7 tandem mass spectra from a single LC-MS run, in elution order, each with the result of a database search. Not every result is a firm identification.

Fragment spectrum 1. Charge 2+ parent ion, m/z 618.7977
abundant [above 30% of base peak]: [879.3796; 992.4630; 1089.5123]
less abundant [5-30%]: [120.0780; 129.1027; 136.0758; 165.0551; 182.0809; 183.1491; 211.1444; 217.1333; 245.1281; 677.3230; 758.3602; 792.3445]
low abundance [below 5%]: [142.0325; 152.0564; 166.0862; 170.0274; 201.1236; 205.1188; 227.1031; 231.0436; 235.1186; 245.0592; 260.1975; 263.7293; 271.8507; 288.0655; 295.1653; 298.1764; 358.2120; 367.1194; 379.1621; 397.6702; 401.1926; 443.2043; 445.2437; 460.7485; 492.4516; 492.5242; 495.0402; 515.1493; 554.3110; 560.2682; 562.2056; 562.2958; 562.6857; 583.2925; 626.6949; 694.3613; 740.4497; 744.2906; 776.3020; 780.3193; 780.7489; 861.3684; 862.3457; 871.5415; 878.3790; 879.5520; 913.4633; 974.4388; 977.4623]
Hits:
1) FPISDDRNSSV (99%)
Calculated mass: 1235.5782 Da | Mass error: +2.1 ppm | Order not shown by the fragments: R7-S9, S10-V11
Annotation: imm. F at 120.08, int(PI-CO) at 183.15, int(IS) at 201.12, y2 at 205.12, int(PI) at 211.14, a2 at 217.13, b2 at 245.13, int(PIS) at 298.18, b3 at 358.21, b4 at 445.24, b5 at 560.27, y5 at 562.30, y6 at 677.32, y7 at 792.34, y8-H2O at 861.37, y8-NH3 at 862.35, y8 at 879.38, y9-H2O at 974.44, y9 at 992.46, y10 at 1089.51

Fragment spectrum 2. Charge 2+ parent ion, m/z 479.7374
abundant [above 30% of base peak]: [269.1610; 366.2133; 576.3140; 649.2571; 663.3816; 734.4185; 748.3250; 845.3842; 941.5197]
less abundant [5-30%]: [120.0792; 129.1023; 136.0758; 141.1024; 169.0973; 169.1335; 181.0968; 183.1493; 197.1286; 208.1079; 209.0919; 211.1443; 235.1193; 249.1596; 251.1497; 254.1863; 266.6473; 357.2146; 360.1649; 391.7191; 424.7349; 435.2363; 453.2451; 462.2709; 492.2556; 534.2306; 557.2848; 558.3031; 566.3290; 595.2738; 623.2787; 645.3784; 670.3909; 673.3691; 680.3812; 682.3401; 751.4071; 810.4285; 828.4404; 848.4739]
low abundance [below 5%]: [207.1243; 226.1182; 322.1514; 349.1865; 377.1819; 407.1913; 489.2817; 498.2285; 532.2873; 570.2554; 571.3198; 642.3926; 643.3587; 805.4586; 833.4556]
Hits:
1) LPVDSSHGF (99%)
Calculated mass: 957.4556 Da | Mass error: +4.8 ppm | Order not shown by the fragments: H7-F9
Annotation: imm. F at 120.08, a2 at 183.15, b2 at 211.14, y3 at 360.16, y5 at 534.23, int(PVDSSH) at 623.28, y6 at 649.26, y7 at 748.33, y8 at 845.38
Likely interfering peptide: QPAPISPHL/2 at m/z 480.27, with b2 at 226.12, y2 at 269.16, y3 at 366.21, y4 at 453.25, y5 at 566.33, y6 at 663.38, y7 at 734.42, b8 at 828.44

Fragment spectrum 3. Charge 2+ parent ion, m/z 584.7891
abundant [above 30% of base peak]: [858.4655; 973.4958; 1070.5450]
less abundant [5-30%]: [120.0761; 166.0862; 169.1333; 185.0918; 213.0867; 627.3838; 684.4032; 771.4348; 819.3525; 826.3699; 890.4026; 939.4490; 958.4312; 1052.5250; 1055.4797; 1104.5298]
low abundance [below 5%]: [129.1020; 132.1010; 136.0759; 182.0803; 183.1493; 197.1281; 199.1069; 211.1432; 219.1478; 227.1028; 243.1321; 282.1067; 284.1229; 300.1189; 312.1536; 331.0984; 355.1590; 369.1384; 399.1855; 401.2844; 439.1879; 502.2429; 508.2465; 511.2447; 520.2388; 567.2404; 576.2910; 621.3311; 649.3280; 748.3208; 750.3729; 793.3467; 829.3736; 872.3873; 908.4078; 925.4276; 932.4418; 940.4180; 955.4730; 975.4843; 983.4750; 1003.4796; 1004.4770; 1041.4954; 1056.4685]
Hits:
1) LPETAHPDAAF (90%)
Calculated mass: 1167.5560 Da | Mass error: +6.5 ppm | Order not shown by the fragments: T4-H6, P7-A9
Annotation: y1 at 166.09, a2 at 183.15, b2 at 211.14, b10²⁺ at 502.24, y5 at 520.24, a6 at 621.33, b6 at 649.33, y8 at 829.37, b9 at 932.44, y9-H2O at 940.42, y9 at 958.43, a10 at 975.48, b10 at 1003.48, b10+i at 1004.48, y10 at 1055.48
Likely interfering peptide: VPDSSGPERIL/2 at m/z 585.31, with y1 at 132.10, b2 at 197.13, b3 at 312.15, b4 at 399.19, y3 at 401.28, y5 at 627.38, y6 at 684.40, y7 at 771.43, y8 at 858.47, b9 at 925.43, y9 at 973.50, y10 at 1070.55

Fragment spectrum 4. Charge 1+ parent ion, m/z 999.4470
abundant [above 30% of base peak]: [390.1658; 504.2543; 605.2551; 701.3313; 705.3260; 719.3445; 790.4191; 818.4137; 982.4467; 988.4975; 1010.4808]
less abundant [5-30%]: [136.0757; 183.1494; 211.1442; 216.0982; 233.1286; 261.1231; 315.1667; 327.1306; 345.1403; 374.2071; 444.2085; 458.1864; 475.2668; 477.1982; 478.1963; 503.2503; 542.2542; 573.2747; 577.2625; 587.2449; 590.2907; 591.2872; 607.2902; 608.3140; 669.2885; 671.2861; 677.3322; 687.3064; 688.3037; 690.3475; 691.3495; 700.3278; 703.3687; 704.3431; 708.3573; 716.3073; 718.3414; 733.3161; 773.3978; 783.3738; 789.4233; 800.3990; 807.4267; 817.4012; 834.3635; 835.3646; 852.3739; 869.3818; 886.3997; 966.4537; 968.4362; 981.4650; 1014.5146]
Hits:
1) FVDDQQTF (90%)
Calculated mass: 998.4345 Da | Mass error: +5.2 ppm | Order not shown by the fragments: V2-D4
Annotation: b4 at 477.20, a5 at 577.26, b5-H2O at 587.24, b5 at 605.26, b6 at 733.32, b7 at 834.36, y7 at 852.37

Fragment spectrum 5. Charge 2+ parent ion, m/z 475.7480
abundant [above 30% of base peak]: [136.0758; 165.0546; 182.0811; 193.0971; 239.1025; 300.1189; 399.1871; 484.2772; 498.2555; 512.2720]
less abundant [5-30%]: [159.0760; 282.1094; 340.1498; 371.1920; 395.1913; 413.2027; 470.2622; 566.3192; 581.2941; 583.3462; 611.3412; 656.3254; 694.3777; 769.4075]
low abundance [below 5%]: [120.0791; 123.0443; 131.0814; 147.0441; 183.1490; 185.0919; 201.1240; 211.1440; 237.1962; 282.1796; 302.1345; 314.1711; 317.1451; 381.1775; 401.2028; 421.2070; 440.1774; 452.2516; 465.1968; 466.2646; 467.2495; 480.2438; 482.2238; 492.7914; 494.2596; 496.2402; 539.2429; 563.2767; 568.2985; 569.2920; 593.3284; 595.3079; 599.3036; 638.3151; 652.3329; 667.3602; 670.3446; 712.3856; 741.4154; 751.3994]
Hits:
1) LPSDVVTGY (99%)
Calculated mass: 949.4757 Da | Mass error: +6.1 ppm | Order not shown by the fragments: L1-P2, S3-D4
Annotation: int(TG-CO) at 131.08, imm. Y at 136.08, int(TG) at 159.08, y1 at 182.08, a2 at 183.15, int(PS) at 185.09, int(VT) at 201.12, b2 at 211.14, y2 at 239.10, int(PSD-H2O) at 282.11, int(PSD) at 300.12, int(SDV) at 302.13, int(DVV) at 314.17, y3 at 340.15, b4-H2O at 395.19, int(PSDV) at 399.19, int(SDVV) at 401.20, b4 at 413.20, y4-H2O at 421.21, a5 at 484.28, b5-H2O at 494.26, int(PSDVV) at 498.26, b5 at 512.27, a6 at 583.35, b6-H2O at 593.33, int(PSDVVT) at 599.30, b6 at 611.34, b7-H2O at 694.38, b7 at 712.39, a8 at 741.42, b8-H2O at 751.40, b8 at 769.41

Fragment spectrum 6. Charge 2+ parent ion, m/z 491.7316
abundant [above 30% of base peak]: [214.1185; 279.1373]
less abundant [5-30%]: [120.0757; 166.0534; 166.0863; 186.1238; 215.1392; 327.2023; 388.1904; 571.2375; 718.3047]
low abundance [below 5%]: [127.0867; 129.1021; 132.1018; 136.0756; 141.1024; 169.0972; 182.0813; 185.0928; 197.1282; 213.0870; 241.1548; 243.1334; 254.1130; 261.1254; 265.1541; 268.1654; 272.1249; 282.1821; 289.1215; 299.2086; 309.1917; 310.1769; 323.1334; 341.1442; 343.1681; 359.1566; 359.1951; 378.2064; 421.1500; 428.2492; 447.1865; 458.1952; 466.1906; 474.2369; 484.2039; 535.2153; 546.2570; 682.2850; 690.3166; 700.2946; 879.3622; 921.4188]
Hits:
1) SPSSPDFVF (90%)
Calculated mass: 981.4444 Da | Mass error: +4.4 ppm | Order not shown by the fragments: S1-P2, P5-D6
Annotation: y1 at 166.09, b2 at 185.09, b3-H2O at 254.11, y2 at 265.15, b3 at 272.12, b4-H2O at 341.14, b4 at 359.16, b6 at 571.24, b7-H2O at 700.29, b7 at 718.30

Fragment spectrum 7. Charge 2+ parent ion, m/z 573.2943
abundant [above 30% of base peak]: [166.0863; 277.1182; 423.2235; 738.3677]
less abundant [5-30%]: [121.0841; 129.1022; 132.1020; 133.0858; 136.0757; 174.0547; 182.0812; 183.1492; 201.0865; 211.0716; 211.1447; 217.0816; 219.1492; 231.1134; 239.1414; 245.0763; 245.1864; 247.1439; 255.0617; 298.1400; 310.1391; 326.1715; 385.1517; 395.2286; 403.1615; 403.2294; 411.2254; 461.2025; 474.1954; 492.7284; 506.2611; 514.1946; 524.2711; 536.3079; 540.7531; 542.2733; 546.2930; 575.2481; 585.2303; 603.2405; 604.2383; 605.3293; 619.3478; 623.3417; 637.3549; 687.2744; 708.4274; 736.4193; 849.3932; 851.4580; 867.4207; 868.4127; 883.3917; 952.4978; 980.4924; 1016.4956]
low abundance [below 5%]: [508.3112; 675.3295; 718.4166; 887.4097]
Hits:
1) LPPDITVDEF (60%)
2) PPDITVDEFI (40%)
More than one sequence is compatible with the scan.
Annotation (top candidate): y1 at 166.09, a2 at 183.15, b2 at 211.14, y2-H2O at 277.12, int(PPD) at 310.14, int(PDI) at 326.17, a4 at 395.23, b4 at 423.22, a5 at 508.31, int(PPDIT) at 524.27, b5 at 536.31, b6-H2O at 619.35, int(PPDITV) at 623.34, b6 at 637.35, a7 at 708.43, b7-H2O at 718.42, b7 at 736.42, b8 at 851.46, a9 at 952.50, b9 at 980.49

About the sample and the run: Sample organism: Homo sapiens. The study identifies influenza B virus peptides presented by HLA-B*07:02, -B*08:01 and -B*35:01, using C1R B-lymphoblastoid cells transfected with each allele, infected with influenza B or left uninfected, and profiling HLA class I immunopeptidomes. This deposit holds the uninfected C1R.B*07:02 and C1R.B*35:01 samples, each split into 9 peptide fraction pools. Conditions of this sample: strain: C1R.B*35:01; material: B-lymphoblastoid cells; genotype: transfected with HLA-B*35:01; treatment: uninfected; extract: HLA class I peptides immunopurified with W6/32 antibody; fraction: pool 5. Take into account that no protease digestion was applied to these peptides. Run on Q Exactive.